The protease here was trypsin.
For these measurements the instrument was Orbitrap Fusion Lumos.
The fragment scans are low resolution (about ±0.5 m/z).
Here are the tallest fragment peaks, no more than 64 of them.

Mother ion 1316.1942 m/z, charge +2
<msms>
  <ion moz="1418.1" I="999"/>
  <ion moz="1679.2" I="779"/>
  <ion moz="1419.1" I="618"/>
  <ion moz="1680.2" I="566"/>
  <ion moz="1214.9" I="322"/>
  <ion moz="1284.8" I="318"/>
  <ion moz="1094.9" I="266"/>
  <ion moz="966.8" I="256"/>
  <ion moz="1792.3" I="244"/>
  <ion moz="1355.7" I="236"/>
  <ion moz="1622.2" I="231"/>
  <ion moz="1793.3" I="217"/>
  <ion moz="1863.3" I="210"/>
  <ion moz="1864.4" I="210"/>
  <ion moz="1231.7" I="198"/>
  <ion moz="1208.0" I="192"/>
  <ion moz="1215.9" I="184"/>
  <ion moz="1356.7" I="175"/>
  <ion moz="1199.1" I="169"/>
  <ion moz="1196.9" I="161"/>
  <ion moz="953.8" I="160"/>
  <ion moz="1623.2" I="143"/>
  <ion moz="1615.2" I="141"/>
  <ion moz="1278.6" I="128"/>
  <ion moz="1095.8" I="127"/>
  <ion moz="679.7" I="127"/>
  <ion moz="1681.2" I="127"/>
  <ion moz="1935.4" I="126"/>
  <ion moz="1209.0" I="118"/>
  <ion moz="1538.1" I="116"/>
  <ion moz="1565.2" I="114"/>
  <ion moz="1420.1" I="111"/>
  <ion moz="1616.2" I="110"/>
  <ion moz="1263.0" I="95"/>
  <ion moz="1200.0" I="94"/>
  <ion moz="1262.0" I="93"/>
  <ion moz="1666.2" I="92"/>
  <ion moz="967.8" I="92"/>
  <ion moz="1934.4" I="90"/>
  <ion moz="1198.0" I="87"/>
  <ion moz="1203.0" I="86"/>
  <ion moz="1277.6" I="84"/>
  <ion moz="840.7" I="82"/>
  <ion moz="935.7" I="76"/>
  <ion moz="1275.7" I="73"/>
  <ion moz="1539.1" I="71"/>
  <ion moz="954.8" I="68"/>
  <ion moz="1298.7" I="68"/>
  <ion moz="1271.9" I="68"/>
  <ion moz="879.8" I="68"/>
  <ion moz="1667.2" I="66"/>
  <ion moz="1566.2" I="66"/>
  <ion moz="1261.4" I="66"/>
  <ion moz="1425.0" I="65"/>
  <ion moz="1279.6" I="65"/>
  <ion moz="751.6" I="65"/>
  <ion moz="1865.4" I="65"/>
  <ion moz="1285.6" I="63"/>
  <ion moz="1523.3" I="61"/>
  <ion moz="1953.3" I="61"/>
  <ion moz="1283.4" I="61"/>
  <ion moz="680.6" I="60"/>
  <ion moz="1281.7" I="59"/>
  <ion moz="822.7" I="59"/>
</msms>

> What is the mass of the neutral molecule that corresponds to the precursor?
2630.374 Da = 2 × (m/z − 1.00728).

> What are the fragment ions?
{"679.7": "y(5)", "751.6": "b(10)-H2O", "822.7": "b(11)-H2O", "840.7": "b(11)", "879.8": "y(7)", "935.7": "b(12)-H2O", "953.8": "b(12)", "954.8": "b(12) isotope", "966.8": "y(8)", "1094.9": "y(9)", "1095.8": "y(9) isotope", "1196.9": "b(15)-H2O", "1198.0": "b(15)-H2O isotope", "1203.0": "y(24)^2", "1208.0": "y(10)", "1209.0": "y(10) isotope", "1214.9": "b(15)", "1215.9": "b(15) isotope", "1418.1": "y(12)", "1419.1": "y(12) isotope", "1425.0": "b(17)", "1538.1": "b(18)", "1539.1": "b(18) isotope", "1565.2": "y(13)", "1566.2": "y(13) isotope", "1622.2": "y(14)", "1623.2": "y(14) isotope", "1666.2": "b(19)", "1667.2": "b(19) isotope", "1679.2": "y(15)", "1680.2": "y(15) isotope", "1792.3": "y(16)", "1793.3": "y(16) isotope", "1863.3": "y(17)", "1864.4": "y(17) isotope", "1934.4": "y(18)", "1953.3": "b(22)"}

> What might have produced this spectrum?
AVGGGGLDAAALGGM(ox)PLLQSTVYEVLR, probability 99%

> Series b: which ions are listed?
b11, b12, b15, b17, b18, b19 and b22.

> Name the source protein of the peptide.
etheroleic acid synthase (CYP74K3, D8S631), residues 306 to 332.

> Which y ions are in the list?
y5, y7, y8, y9, y10, y12, y13, y14, y15, y16, y17, y18 and y24.

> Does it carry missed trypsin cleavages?
It has none.